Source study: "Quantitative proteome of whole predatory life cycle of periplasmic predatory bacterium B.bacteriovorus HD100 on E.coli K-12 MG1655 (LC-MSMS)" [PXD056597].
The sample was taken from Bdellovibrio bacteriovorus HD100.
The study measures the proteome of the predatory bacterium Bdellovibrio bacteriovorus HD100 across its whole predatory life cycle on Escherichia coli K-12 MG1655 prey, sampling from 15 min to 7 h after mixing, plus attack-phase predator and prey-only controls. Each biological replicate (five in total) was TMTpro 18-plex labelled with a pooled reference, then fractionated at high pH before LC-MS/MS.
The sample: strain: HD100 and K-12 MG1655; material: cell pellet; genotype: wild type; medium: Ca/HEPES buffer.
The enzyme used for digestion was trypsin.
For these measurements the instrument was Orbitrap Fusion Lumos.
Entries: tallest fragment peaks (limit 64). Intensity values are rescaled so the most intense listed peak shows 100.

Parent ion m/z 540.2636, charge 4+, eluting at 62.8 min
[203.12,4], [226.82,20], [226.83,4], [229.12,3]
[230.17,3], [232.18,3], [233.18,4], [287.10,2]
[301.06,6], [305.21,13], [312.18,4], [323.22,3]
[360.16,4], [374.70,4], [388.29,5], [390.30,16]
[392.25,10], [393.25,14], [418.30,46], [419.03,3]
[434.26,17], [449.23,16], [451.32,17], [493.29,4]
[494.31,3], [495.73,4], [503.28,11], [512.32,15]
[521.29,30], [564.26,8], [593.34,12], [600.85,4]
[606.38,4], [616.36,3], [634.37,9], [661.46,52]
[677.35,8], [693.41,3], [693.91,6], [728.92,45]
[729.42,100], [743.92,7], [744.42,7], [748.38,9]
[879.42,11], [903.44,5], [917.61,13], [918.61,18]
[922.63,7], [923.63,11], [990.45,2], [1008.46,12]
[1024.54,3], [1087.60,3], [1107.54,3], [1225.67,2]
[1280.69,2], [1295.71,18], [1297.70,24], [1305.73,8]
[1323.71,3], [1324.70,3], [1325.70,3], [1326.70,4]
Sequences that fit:
1. [+304.2071]-ESLNGDMVEMAIDHHR - 0.99
Mass error: -0.7 ppm | Bond coverage: 11 of 15 | Source protein: Fido domain-containing protein (Bd2033, Q6MLH7) | Organism: Bdellovibrio bacteriovorus | Residues the ladder does not order: N4-M7, H15-R16
Fragment assignments: [(521.29, "b2"), (434.26, "b1"), (449.23, "y3"), (305.21, "whole tag"), (1008.46, "y8"), (503.28, "b2-H2O"), (879.42, "y7"), (748.38, "y6"), (634.37, "b3"), (564.26, "y4"), (677.35, "y5"), (903.44, "b6-NH3"), (312.18, "y2"), (493.29, "a2"), (374.70, "y6++"), (606.38, "a3"), (495.73, "y8-H2O++"), (360.16, "internal-MVE"), (616.36, "b3-H2O"), (1107.54, "y9"), (287.10, "internal-NGD"), (990.45, "y8-H2O")]